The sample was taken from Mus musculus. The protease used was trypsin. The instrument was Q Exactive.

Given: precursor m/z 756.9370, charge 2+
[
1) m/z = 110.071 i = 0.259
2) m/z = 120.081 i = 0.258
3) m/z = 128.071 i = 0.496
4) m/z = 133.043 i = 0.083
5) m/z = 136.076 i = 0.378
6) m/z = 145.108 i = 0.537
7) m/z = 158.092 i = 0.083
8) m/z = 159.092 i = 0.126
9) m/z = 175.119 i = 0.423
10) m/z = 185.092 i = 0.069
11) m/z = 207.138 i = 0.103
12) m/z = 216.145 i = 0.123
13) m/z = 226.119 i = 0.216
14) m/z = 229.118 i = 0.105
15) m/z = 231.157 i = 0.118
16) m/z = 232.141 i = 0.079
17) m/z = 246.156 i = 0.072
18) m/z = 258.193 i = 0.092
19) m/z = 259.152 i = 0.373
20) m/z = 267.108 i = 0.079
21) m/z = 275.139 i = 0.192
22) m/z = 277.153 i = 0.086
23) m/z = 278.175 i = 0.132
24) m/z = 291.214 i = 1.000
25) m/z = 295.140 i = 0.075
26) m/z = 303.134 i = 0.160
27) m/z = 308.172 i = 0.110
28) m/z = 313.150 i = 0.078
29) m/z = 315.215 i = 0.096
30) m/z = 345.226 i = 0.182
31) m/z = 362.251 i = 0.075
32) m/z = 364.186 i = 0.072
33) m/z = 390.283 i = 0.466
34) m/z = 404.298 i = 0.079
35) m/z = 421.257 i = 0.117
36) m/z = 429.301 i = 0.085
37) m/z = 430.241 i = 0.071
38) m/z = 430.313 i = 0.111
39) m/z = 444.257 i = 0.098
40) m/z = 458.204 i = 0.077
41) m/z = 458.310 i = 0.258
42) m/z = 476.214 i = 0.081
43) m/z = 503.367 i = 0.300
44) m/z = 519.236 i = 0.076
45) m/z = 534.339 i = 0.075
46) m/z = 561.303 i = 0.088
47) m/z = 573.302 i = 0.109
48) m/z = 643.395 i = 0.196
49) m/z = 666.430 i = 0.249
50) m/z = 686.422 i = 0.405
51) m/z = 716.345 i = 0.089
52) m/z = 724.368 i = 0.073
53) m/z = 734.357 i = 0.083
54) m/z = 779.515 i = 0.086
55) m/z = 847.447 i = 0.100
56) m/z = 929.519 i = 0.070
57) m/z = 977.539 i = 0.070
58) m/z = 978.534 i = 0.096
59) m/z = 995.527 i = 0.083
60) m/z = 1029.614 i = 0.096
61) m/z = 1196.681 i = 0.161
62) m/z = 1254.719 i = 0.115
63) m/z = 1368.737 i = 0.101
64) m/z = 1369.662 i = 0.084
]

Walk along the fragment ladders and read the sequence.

Precursor: m/z 756.9370; charge: 2+; neutral mass: 1511.859 Da.

y series, C-terminal residue first, counted from water plus a proton (19.018):
y1 291.214: +272.196 = K(+144.10)
y2 390.283: +99.069 = V
y3 503.367: +113.084 = L/I
y4 666.430: +163.063 = Y
y5 779.515: +113.085 = L/I
y7 1029.614: +250.099 = a gap that may be S + Y (this step gives no order)
y9 1254.719: +225.105 = a gap that may be P + Q (this step gives no order)
What remains between the final y ion and the whole peptide (MH+)? 258.15 = N with the terminal +144.10

b ladder (N-terminus first), start = proton (1.007):
b1 259.152: +258.145 = N with the terminal +144.10
b ion 734.357: +475.205 = a gap, left open
b ion 847.447: +113.090 = L/I

Together the steps give (+144.10)-N<225.105><250.099>LYLVK(+144.10), with each open stretch written as its mass. L is written for L/I.

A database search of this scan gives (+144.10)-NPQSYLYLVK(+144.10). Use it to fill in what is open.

PQ accounts for the 225.105 gap (calc. 225.111).
SY accounts for the 250.099 gap (calc. 250.095).
Whole peptide: calculated 1511.859 Da, measured 1511.859.

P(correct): 0.99
Fragment annotation: y1 at 291.214, y2 at 390.283, y3 at 503.367, y4 at 666.430, y5 at 779.515, y7 at 1029.614, y9 at 1254.719, b1 at 259.152, b5 at 734.357, b6 at 847.447, b5-H2O at 716.345, a1 at 231.157, internal PQS-H2O at 295.140, internal PQS at 313.150, internal SYL at 364.186, internal PQSY at 476.214, immonium Y at 136.076, whole tag at 145.108